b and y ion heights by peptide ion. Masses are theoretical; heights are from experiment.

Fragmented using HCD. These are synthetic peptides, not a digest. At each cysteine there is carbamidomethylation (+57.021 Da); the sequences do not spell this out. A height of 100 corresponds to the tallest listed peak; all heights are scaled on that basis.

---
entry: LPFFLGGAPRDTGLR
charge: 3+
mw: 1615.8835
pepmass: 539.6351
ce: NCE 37
ions:
  175.119: 27  # y1
  211.144: 15  # b2
  358.213: 3  # b3
  359.204: 3  # y6²⁺
  407.730: 3  # y7²⁺
  446.272: 33  # y4
  471.759: 5  # y9²⁺
  500.270: 40  # y10²⁺
  505.281: 3  # b4
  556.812: 47  # y11²⁺
  561.299: 4  # y5
  630.346: 100  # y12²⁺
  703.881: 91  # y13²⁺
  717.400: 2  # y6
  752.407: 24  # y14²⁺

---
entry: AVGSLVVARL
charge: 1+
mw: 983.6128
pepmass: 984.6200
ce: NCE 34
ions:
  171.113: 18  # b2
  228.134: 9  # b3
  288.203: 19  # y2
  315.166: 49  # b4
  359.240: 21  # y3
  428.250: 100  # b5
  458.309: 30  # y4
  527.319: 94  # b6
  557.377: 16  # y5
  626.387: 31  # b7
  670.461: 10  # y6
  697.424: 9  # b8
  757.493: 4  # y7
  814.515: 9  # y8
  853.525: 62  # b9

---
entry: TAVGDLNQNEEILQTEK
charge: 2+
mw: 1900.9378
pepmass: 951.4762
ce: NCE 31
ions:
  147.113: 19  # y1
  173.092: 96  # b2
  272.160: 21  # b3
  276.155: 18  # y2
  329.182: 9  # b4
  377.203: 79  # y3
  444.209: 25  # b5
  495.261: 1  # y8²⁺
  505.262: 63  # y4
  557.293: 10  # b6
  618.346: 100  # y5
  671.336: 6  # b7
  673.333: 2  # y11²⁺
  731.430: 37  # y6
  799.394: 7  # b8
  860.472: 33  # y7
  865.434: 5  # y15²⁺
  913.437: 1  # b9
  989.515: 30  # y8
  1042.480: 2  # b10
  1103.558: 55  # y9
  1171.523: 5  # b11
  1231.616: 27  # y10
  1284.607: 3  # b12
  1345.659: 51  # y11
  1458.743: 15  # y12
  1573.770: 8  # y13
  1630.792: 26  # y14
  1729.860: 2  # y15

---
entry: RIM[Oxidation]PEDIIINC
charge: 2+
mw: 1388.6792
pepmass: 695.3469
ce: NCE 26
ions:
  179.048: 31  # y1
  293.091: 80  # y2
  406.175: 23  # y3
  417.228: 7  # b3
  436.221: 5  # b7²⁺
  492.763: 11  # b8²⁺
  549.305: 5  # b9²⁺
  643.323: 3  # b5
  758.350: 20  # b6
  871.434: 38  # b7
  984.518: 100  # b8
  1097.602: 88  # b9
  1211.645: 20  # b10

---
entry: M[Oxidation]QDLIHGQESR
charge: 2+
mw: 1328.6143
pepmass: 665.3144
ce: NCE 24
ions:
  175.119: 5  # y1
  262.151: 31  # y2
  276.101: 16  # b2
  357.170: 2  # y6²⁺
  391.128: 23  # b3
  391.194: 8  # y3
  470.254: 5  # y8²⁺
  504.212: 35  # b4
  519.252: 6  # y4
  527.767: 12  # y9²⁺
  576.274: 55  # y5
  617.296: 20  # b5
  713.333: 100  # y6
  754.355: 25  # b6
  811.377: 4  # b7
  826.417: 33  # y7
  939.501: 14  # y8
  1054.528: 20  # y9
  1068.478: 21  # b9

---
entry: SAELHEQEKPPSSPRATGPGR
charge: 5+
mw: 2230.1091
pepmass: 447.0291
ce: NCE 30
ions:
  159.076: 17  # b2
  175.119: 12  # y1
  232.140: 12  # y2
  361.528: 8  # y11³⁺
  386.215: 3  # y4
  393.879: 45  # y12³⁺
  406.230: 5  # y8²⁺
  449.746: 4  # y9²⁺
  487.262: 15  # y5
  493.262: 17  # y10²⁺
  522.278: 5  # y15³⁺
  541.789: 81  # y11²⁺
  558.299: 6  # y6
  565.292: 11  # y16³⁺
  582.292: 7  # b16³⁺
  590.315: 100  # y12²⁺
  610.978: 22  # y17³⁺
  648.673: 11  # y18³⁺
  654.363: 6  # y13²⁺
  718.884: 4  # y14²⁺
  847.434: 3  # y16²⁺

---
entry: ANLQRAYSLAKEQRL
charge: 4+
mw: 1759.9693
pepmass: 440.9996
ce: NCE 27
ions:
  132.102: 23  # y1
  186.087: 24  # b2
  292.169: 2  # b5²⁺
  299.171: 5  # b3
  337.203: 12  # y5²⁺
  372.722: 14  # y6²⁺
  416.262: 11  # y3
  429.264: 10  # y7²⁺
  445.589: 17  # y11³⁺
  472.780: 28  # y8²⁺
  488.276: 50  # y12³⁺
  525.970: 100  # y13³⁺
  545.304: 24  # y4
  554.311: 12  # y9²⁺
  563.985: 59  # y14³⁺
  589.830: 5  # y10²⁺
  654.368: 5  # b6
  673.399: 16  # y5
  731.910: 3  # y12²⁺
  744.436: 16  # y6

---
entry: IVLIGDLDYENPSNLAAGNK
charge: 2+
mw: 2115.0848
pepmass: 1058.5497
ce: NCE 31
ions:
  147.113: 9  # y1
  213.160: 100  # b2
  318.177: 8  # y3
  326.244: 81  # b3
  389.214: 24  # y4
  460.251: 23  # y5
  573.336: 11  # y6
  871.463: 90  # y9
  985.506: 50  # y10
  1114.549: 24  # y11
  1277.612: 28  # y12
  1392.639: 28  # y13

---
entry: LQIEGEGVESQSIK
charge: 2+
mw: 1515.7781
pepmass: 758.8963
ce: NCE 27
ions:
  147.113: 4  # y1
  242.150: 100  # b2
  260.197: 2  # y2
  347.229: 5  # y3
  355.234: 20  # b3
  475.287: 2  # y4
  484.277: 10  # b4
  517.262: 1  # y10²⁺
  541.298: 2  # b5
  562.320: 10  # y5
  581.783: 1  # y11²⁺
  638.325: 13  # y12²⁺
  670.341: 4  # b6
  691.362: 17  # y6
  702.354: 6  # y13²⁺
  727.362: 1  # b7
  790.430: 5  # y7
  826.430: 3  # b8
  847.452: 33  # y8
  955.473: 2  # b9
  976.495: 9  # y9
  1033.516: 52  # y10
  1042.505: 1  # b10
  1162.559: 48  # y11
  1170.564: 1  # b11
  1275.643: 69  # y12
  1370.680: 1  # b13
  1403.701: 1  # y13

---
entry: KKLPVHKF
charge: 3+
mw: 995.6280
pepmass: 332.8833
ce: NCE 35
ions:
  129.102: 100  # b2²⁺
  166.086: 11  # y1
  216.124: 6  # y3²⁺
  294.181: 24  # y2
  314.184: 11  # y5²⁺
  370.281: 6  # b3
  431.240: 33  # y3
  434.774: 3  # y7²⁺
  530.309: 5  # y4
  627.361: 21  # y5
  740.445: 4  # y6

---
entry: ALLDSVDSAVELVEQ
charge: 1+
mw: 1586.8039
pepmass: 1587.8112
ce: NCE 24
ions:
  276.119: 1  # y2
  375.187: 1  # y3
  413.239: 1  # b4
  488.271: 1  # y4
  500.271: 2  # b5
  599.340: 7  # b6
  617.314: 3  # y5
  714.367: 14  # b7
  716.383: 7  # y6
  787.420: 6  # y7
  801.399: 10  # b8
  872.436: 29  # b9
  874.452: 6  # y8
  971.504: 52  # b10
  989.479: 6  # y9
  1088.547: 1  # y10
  1100.547: 70  # b11
  1175.579: 2  # y11
  1213.631: 86  # b12
  1290.606: 1  # y12
  1312.699: 100  # b13
  1403.690: 2  # y13
  1441.742: 43  # b14

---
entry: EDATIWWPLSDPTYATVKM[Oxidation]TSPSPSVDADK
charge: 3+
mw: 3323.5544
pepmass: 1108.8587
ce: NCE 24
ions:
  316.114: 3  # b3
  417.162: 8  # b4
  448.204: 2  # y4
  530.246: 9  # b5
  716.325: 13  # b6
  731.357: 2  # y7
  902.404: 11  # b7
  915.442: 3  # y9
  1005.988: 10  # y19²⁺
  1063.502: 4  # y20²⁺
  1103.521: 14  # y11
  1107.018: 5  # y21²⁺
  1163.560: 3  # y22²⁺
  1212.086: 100  # y23²⁺
  1305.126: 37  # y24²⁺
  1378.652: 2  # y13
  1389.652: 2  # b25²⁺
  1398.165: 33  # y25²⁺
  1454.707: 4  # y26²⁺
  1477.720: 2  # y14

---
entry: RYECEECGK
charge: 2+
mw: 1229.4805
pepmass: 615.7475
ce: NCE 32
ions:
  147.113: 60  # y1
  204.134: 90  # y2
  364.165: 74  # y3
  449.214: 20  # b3
  493.208: 26  # y4
  609.245: 13  # b4
  738.288: 53  # b5
  782.281: 14  # y6
  867.330: 100  # b6
  1027.361: 42  # b7
  1084.382: 32  # b8

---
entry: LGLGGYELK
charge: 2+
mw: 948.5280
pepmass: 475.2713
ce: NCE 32
ions:
  147.113: 15  # y1
  171.113: 29  # b2
  260.197: 20  # y2
  284.197: 3  # b3
  389.239: 6  # y3
  390.219: 7  # y7²⁺
  552.303: 3  # y4
  609.324: 20  # y5
  666.346: 100  # y6
  690.346: 4  # b7
  779.430: 34  # y7
  836.451: 96  # y8